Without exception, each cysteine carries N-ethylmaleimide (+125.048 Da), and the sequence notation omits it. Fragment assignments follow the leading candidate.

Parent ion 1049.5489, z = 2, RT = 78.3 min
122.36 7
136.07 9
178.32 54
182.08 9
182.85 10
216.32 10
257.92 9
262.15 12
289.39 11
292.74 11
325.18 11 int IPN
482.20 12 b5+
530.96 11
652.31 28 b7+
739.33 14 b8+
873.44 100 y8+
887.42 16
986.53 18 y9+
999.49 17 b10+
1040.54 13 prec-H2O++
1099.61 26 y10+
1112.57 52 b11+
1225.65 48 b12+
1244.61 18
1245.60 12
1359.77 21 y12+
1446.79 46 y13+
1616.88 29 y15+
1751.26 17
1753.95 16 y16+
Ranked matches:
#1 AGDTHGISFLLIPNTEGVTR - 90%
PTMs: none; Molecular formula: C92H148N26O30; Calculated monoisotopic mass: 2097.0855 Da; Precursor error: -1.1 ppm; Intensity explained: 68%; Bonds covered: 7 of 19; Residues the ladder does not order: A1-T4, G6-I7, F9-L10, P13-R20

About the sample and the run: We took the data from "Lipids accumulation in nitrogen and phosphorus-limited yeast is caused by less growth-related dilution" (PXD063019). Organisms in this study: Yarrowia lipolytica and Rhodotorula toruloides. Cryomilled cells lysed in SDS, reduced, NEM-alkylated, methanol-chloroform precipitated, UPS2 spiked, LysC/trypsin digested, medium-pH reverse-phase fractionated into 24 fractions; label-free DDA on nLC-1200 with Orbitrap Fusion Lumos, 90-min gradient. Sample details: strain: IFO0880; material: cells; method: label-free data-dependent acquisition, Orbitrap Fusion Lumos. Proteins were cut into peptides with trypsin. Note that fragmentation was by HCD.